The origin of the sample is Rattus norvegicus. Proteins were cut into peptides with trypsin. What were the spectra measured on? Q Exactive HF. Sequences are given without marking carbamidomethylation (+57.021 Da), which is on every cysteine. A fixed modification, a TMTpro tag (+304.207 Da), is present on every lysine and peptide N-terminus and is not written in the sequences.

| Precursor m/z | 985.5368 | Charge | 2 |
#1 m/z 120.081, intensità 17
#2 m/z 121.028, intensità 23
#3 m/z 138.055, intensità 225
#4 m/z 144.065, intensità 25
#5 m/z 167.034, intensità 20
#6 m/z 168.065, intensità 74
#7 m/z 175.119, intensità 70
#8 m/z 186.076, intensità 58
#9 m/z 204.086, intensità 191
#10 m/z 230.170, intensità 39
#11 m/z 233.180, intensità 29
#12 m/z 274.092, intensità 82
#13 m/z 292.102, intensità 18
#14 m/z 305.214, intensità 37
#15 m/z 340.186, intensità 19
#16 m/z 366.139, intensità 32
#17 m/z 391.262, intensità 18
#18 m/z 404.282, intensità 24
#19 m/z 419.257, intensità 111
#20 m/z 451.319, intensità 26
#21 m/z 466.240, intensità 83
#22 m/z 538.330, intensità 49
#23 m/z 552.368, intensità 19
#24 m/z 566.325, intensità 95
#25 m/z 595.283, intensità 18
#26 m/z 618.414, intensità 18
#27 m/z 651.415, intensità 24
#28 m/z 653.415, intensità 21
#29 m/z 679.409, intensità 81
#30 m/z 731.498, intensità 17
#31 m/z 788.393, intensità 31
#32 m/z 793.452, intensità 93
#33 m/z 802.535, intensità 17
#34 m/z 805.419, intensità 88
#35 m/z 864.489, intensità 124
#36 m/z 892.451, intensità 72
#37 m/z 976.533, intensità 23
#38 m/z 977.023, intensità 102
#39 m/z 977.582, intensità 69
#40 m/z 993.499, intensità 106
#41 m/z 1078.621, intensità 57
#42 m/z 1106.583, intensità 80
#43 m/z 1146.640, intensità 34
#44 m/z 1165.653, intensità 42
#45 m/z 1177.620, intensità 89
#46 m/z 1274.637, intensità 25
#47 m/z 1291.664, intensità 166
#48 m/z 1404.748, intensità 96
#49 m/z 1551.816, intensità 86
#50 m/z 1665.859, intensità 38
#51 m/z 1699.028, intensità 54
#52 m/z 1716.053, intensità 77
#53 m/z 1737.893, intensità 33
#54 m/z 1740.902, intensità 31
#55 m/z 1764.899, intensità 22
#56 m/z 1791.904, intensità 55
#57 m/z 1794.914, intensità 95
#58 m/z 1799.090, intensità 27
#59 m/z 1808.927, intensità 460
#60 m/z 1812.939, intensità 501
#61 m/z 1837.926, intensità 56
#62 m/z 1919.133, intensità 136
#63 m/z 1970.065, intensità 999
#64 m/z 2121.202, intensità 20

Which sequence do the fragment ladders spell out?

The precursor m/z of 985.5368 at charge 2+ translates to a neutral mass of 1969.059 Da.

Reading from the C-terminal end, the y series starts at water plus a proton (19.018):
y1 175.119: +156.101 = R
y3 466.240: +291.121 = maybe Q + Y; order not shown
y4 595.283: +129.043 = E
y6 805.419: +210.136 = maybe L/I + P; order not shown
y7 892.451: +87.032 = S
y8 993.499: +101.048 = T
y9 1106.583: +113.084 = L/I
y10 1177.620: +71.037 = A
y11 1291.664: +114.044 = N
y12 1404.748: +113.084 = L/I
y13 1551.816: +147.068 = F
MH+ minus the last y ion: 418.25 = N with the terminal +304.21

With a proton (1.007) as the starting point, the b ladder from the N-terminus reads:
b1 419.257: +418.250 = N with the terminal +304.21
b2 566.325: +147.068 = F
b3 679.409: +113.084 = L/I
b4 793.452: +114.043 = N
b5 864.489: +71.037 = A
b6 977.582: +113.093 = L/I
b7 1078.621: +101.039 = T
b8 1165.653: +87.032 = S

From these steps alone: NFLNALTS<gap 210.136>E<gap 291.121>R. Each L may be isoleucine.

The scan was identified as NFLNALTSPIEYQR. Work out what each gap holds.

The gap of 210.136 is PI, calculated 210.137.
The gap of 291.121 is YQ, calculated 291.122.
The peptide's calculated mass is 1969.059 Da.

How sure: secure, 99%
Labelled peaks:
  120.081 imm F
  175.119 y1
  305.214 tag ion
  340.186 internal PIE
  391.262 a1
  419.257 b1
  466.240 y3
  538.330 a2
  566.325 b2
  595.283 y4
  651.415 a3
  679.409 b3
  788.393 y6-NH3
  793.452 b4
  805.419 y6
  864.489 b5
  892.451 y7
  976.533 precursor-H2O++
  977.023 precursor-NH3++
  977.582 b6
  993.499 y8
  1078.621 b7
  1106.583 y9
  1165.653 b8
  1177.620 y10
  1274.637 y11-NH3
  1291.664 y11
  1404.748 y12
  1551.816 y13
  1970.065 precursor